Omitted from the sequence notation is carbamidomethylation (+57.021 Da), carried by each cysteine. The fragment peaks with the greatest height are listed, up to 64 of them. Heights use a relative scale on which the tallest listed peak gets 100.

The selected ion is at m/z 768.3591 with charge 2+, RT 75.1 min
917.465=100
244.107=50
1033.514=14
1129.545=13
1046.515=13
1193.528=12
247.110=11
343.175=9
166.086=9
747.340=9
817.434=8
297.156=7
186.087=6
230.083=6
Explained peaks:
917.465	y8
1046.515	y9 +E
244.107	b2 +GW
343.175	b3 +V
1129.545	y10-CH4SO
247.110	internal VM(+15.99)
Top hit: GWVM(+15.99)EPVEQTTSR 90%
PTMs: oxidation on M4
Chemical formula: C65H102N18O23S
Precursor error: -3.2 ppm
Matched intensity: 74%
Bond coverage: 4 of 12
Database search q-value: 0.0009
Observed mass: 1534.704 Da
Residues the ladder does not order: G1-W2, P6-R13

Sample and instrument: The proteins underwent trypsin digestion. MS/MS acquired on Q Exactive.